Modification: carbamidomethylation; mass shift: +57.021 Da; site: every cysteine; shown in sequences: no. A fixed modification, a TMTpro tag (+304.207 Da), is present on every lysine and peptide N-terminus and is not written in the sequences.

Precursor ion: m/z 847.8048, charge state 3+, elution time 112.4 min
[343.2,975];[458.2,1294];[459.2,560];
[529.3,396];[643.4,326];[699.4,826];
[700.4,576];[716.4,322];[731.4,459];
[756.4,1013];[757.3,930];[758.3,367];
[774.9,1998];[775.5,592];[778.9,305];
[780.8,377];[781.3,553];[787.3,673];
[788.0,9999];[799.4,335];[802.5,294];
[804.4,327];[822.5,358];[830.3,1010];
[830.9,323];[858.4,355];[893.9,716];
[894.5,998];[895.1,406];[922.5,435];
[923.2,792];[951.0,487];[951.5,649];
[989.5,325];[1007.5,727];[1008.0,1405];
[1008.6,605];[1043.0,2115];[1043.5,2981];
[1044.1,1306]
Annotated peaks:
1043.0	b18^2
458.2	y4
756.4	y8
343.2	y3
699.4	y7
731.4	b4
529.3	y5
802.5	b5
Ranked matches:
1) LDVVAWNSLGAELLGGLADPAR (good)
Modifications: only the fixed ones | Elemental formula: C108[13C]7H186N28[15N]2O34 | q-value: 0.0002 | From protein: Putative DNA-binding protein (KY5_4189, A0A291QCI6) | Measured neutral mass: 2540.393 Da

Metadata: The sample analysed here came from Streptomyces formicae. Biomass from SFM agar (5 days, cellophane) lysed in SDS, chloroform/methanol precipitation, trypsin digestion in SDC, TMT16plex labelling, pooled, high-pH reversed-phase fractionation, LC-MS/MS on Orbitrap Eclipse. Conditions of this sample: material: whole-cell biomass; medium: SFM agar; time: 5 days growth. The digestion used trypsin. Measured on Orbitrap Eclipse (CID). Fragments were measured at unit resolution, so match them within 0.5 m/z.